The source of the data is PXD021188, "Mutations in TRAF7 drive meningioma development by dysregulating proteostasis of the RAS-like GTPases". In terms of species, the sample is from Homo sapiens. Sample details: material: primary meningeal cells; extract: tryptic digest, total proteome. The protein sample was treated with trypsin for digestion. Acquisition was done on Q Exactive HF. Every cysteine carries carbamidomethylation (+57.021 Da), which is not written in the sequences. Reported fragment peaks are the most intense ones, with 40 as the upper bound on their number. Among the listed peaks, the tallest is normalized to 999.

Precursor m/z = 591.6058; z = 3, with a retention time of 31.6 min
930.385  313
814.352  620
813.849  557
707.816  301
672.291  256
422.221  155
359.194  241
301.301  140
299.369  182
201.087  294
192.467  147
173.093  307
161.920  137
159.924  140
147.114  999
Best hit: AEGEREEEGRAEAPDK (confidence 90%)
Modifications: none
Explained intensity: 84%
Cleavages seen: 5 of 15
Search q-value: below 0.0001
From protein: Microtubule-associated protein 1A (MAP1A, P78559)
Location: 1912-1927
Observed mass: 1771.796 Da
Order not shown by the fragments: A1-E2, G3-E6, G9-A13, P14-D15
What each peak is:
930.385  313 "b8"
814.352  620 "b15++ isotope"
813.849  557 "b15++"
707.816  301 "b13++"
672.291  256 "b6"
422.221  155 "y8++"
359.194  241 "y3"
301.301  140 "none"
299.369  182 "none"
201.087  294 "b2"
192.467  147 "none"
173.093  307 "a2"
161.920  137 "none"
159.924  140 "none"
147.114  999 "y1"